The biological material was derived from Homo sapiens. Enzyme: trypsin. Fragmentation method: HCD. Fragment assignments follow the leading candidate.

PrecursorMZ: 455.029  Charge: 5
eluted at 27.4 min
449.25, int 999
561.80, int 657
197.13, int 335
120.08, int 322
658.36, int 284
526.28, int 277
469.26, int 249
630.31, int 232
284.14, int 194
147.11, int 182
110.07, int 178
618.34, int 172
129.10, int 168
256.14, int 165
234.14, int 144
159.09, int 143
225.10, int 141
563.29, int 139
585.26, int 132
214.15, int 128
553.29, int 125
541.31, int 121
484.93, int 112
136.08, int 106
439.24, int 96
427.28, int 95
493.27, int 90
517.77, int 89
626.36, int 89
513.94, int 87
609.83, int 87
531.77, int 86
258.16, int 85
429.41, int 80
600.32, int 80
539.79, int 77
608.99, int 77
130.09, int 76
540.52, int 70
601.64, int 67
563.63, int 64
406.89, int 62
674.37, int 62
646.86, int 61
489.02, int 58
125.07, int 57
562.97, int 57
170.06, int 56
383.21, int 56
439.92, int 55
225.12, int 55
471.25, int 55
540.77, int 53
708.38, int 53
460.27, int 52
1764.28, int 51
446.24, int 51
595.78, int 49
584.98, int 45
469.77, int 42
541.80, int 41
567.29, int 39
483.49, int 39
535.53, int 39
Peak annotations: 147.11 y1 +K, 541.31 y9++, 609.83 y10++ +H, 406.89 y10+++, 658.36 y11++ +P, 439.24 y11+++, 484.93 y12+++ +H, 513.94 y13+++ +S, 562.97 y14+++ +F, 630.31 y16+++ +SD, 284.14 b2 +PW, 383.21 b3 +V, 585.26 b5 +SD, 595.78 b10++, 129.10 y1-H2O, 130.09 y1-NH3, 626.36 y11-CH4SO++, 256.14 a2, 110.07 immonium H, 120.08 immonium F, 136.08 immonium Y, 159.09 immonium W
Peptide call: PWVSDFSHPHYLAGRRAM[Oxidation]K
Probability correct: 99%
Modifications: oxidation on M18; Monoisotopic mass: 2270.1167 Da; Explained intensity: 36%; Species: Homo sapiens; Stretches of unproven order: P1-W2, S4-D5, Y11-M18